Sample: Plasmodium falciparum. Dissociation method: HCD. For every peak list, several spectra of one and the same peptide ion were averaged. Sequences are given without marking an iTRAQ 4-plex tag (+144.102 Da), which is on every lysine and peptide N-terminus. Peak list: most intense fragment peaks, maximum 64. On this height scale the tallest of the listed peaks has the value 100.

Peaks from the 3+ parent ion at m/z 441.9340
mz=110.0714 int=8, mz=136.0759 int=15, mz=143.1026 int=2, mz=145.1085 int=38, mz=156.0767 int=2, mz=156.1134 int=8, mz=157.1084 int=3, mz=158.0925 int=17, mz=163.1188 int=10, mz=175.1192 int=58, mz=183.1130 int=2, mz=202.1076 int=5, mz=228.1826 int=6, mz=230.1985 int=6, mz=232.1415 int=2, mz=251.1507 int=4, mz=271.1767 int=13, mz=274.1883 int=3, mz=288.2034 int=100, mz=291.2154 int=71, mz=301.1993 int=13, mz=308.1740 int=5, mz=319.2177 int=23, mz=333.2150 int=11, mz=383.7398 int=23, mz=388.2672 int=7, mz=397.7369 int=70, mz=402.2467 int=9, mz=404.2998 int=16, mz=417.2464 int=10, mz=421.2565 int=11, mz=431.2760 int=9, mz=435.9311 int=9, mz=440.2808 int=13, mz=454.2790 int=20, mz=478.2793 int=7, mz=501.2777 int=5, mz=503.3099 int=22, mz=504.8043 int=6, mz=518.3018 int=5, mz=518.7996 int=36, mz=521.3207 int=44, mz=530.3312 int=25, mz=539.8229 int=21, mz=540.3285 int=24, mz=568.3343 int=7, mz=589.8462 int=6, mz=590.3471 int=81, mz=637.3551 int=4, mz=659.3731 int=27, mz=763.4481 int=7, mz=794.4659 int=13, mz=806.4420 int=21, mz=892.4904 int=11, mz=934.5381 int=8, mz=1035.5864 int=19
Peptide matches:
#1 TKFEIEIR [confident, 99%]
Calculated mass: 1322.7802 Da
Share of listed intensity explained: 51%
Backbone bonds with an ion: 7 of 7
Order not fixed by the main ion series: none
Annotated peaks: 288.2034 = y2, 397.7369 = b4 2+, 175.1192 = y1, 145.1085 = cleaved tag, 518.7996 = b6 2+, 659.3731 = y5, 530.3312 = y4, 540.3285 = y7 2+ 13C, 806.4420 = y6, 539.8229 = y7 2+, 454.2790 = b5 2+, 158.0925 = y1-NH3, 271.1767 = y2-NH3, 794.4659 = b4, 333.2150 = b3 2+, 417.2464 = y3, 435.9311 = p-H2O 3+, 157.1084 = y1-H2O